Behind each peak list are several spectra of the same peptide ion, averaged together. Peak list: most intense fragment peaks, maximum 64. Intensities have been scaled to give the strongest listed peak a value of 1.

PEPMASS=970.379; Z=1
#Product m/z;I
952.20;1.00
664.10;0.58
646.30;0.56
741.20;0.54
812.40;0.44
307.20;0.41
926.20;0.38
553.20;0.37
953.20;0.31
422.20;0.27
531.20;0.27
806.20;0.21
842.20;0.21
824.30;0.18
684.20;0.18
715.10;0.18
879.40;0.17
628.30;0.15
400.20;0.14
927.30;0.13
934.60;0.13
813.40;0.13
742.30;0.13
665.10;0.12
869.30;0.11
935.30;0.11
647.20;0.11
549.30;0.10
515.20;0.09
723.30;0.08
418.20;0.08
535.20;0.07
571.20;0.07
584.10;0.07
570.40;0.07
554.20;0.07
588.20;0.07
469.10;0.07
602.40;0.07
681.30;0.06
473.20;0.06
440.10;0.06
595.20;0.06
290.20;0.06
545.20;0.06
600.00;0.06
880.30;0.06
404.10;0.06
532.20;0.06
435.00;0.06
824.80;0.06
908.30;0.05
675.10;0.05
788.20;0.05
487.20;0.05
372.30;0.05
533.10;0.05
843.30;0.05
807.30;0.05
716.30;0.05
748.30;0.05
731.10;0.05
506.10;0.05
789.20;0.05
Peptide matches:
#1 TGAGMMDC[Carbamidomethyl]K (confidence 99%)
Mods: carbamidomethylation on C8
Elemental formula: C36H63N11O14S3
Organism: Escherichia coli
Marked peaks: 307.20: y2 | 400.20: b5-H2O | 422.20: y3 | 531.20: b6-H2O | 532.20: b6-H2O+i | 549.30: b6 | 553.20: y4 | 554.20: y4+i | 646.30: b7-H2O | 647.20: b7-H2O+i | 664.10: b7 | 665.10: b7+i | 684.20: y5 | 723.30: y6-H2O | 741.20: y6 | 742.30: y6+i | 806.20: b8-H2O | 807.30: b8-H2O+i | 812.40: y7 | 813.40: y7+i | 824.30: b8 | 869.30: y8

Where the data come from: Organism: Escherichia coli. MS2 fragmentation method: CID. The fragment scans are low resolution (about ±0.5 m/z).